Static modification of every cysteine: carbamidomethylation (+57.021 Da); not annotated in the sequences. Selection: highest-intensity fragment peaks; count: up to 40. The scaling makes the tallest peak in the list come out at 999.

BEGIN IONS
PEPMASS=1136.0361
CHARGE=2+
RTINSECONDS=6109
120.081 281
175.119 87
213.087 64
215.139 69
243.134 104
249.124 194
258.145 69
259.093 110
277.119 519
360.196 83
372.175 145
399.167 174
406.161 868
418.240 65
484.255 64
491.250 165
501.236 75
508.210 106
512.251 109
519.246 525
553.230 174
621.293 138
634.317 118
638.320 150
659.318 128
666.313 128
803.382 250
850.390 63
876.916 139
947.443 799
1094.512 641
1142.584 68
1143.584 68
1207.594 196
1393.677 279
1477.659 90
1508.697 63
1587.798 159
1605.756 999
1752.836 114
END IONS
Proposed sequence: FEELFPDWIFPSESERDK
Certainty: secure, 99%
Mods: none | Monoisotopic mass: 2270.0532 Da | Explained intensity: 86% | Backbone bonds with an ion: 11 of 17 | From protein: Mitogen-activated protein kinase 9 (MAPK9, P45984) | Protein positions: 271-288 | Measured neutral mass: 2270.058 Da | Order not fixed by the main ion series: F1-E2, P6-D7, S12-E13, S14-E15, R16-K18
Annotation: 120.081: imm(F) | 213.087: int PD | 215.139: int EL-CO | 243.134: int EL | 249.124: a2 | 259.093: int EE | 277.119: b2 | 372.175: int EEL | 399.167: int PDW | 406.161: b3 | 418.240: y3 | 491.250: a4 | 501.236: b4-H2O | 512.251: int PDWI | 519.246: b4 | 634.317: y5 | 638.320: a5 | 659.318: int PDWIF | 666.313: b5 | 803.382: y13++ | 850.390: y7 | 876.916: y14++ | 947.443: y8 | 1094.512: y9 | 1207.594: y10 | 1393.677: y11 | 1605.756: y13 | 1752.836: y14

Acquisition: Source species: Homo sapiens. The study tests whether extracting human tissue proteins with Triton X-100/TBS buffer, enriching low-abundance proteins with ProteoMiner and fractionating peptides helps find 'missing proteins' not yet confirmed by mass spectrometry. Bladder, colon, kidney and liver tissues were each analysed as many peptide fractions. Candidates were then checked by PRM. Sample details: material: bladder tissue; method: LC-MS/MS, Q Exactive HF. Digestion enzyme: trypsin. Tandem mass spectra were obtained by HCD.